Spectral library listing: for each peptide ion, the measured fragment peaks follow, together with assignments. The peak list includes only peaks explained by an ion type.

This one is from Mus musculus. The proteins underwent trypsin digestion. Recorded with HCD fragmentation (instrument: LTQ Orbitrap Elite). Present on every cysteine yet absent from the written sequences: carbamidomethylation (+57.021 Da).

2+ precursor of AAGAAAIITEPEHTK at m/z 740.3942
129.102 5 y1-H2O
147.113 4 y1
200.103 13 b3
243.145 9 a4
271.140 22 b4
314.182 9 a5
342.177 38 b5
368.193 9 y3-NH3
385.220 17 y3
413.215 61 b6
498.306 13 a7
526.299 43 b7
605.325 9 y11^2+
611.314 32 y5
639.379 9 b8
722.340 6 y6-H2O
731.380 8 parent-H2O^2+
731.885 13 parent-NH3^2+
841.404 57 y7
851.453 9 b10-H2O
954.488 100 y8
1067.571 58 y9
1138.611 36 y10
1209.645 12 y11
Match confidence: 99%

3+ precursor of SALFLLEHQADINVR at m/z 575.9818
159.076 19 b2
233.165 15 int LF-CO
261.160 14 int LF
272.162 29 b3
476.751 15 y8^2+
501.312 13 y4
532.273 7 y9-H2O^2+
541.271 18 y9^2+
597.817 36 y10^2+
654.358 80 y11^2+
687.373 9 y6
727.892 100 y12^2+
784.433 56 y13^2+
Match confidence: 99%